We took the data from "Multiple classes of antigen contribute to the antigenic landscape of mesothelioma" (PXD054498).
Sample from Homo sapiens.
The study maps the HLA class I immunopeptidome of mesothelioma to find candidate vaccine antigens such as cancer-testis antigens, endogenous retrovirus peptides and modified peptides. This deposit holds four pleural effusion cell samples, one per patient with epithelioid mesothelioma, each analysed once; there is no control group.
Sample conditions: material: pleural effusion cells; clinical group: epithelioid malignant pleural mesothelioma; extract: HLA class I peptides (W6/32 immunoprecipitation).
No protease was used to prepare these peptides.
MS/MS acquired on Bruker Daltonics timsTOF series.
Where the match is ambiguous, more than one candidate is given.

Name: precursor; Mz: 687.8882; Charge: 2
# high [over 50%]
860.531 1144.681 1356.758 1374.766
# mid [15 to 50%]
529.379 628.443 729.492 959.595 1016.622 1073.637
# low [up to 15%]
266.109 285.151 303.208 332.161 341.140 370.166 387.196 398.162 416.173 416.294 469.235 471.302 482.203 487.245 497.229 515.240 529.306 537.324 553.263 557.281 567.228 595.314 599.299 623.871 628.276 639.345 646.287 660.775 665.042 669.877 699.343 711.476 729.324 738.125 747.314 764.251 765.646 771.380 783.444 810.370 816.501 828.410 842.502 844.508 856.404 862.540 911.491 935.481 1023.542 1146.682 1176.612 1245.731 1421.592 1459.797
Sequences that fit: {"ETAGGVMTVLIKR": "99%"}
Modifications: none | Chemical formula: C59H107N17O18S | Calculated monoisotopic mass: 1373.7701 Da | Share of listed intensity explained: 78% | Cleavages seen: 11 of 12 | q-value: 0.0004 | Protein match: Heat shock cognate 71 kDa protein (HSPA8, P11142) | Position in protein: 404-416 | Protein's organism: Homo sapiens | Observed mass: 1373.762 Da | Residues whose order the peaks leave open: K12-R13
Peak assignments: y2 = 303.208 | y3 = 416.294 | y4 = 529.379 | y5 = 628.443 | y6 = 729.492 | y7 = 860.531 | y8 = 959.595 | y9 = 1016.622 | y10 = 1073.637 | y10 2+ = 537.324 | y11 = 1144.681 | y12 = 1245.731 | b5 = 416.173 | b6 = 515.240 | b7 = 646.287 | b8 = 747.314 | y6-H2O = 711.476 | y8-H2O 2+ = 471.302 | b4-H2O = 341.140 | b5-H2O = 398.162 | b6-H2O = 497.229 | b7-H2O = 628.276 | b8-H2O = 729.324 | a6 = 487.245 | prec = 1374.766 | internal-AGGV = 285.151 | internal-VMT = 332.161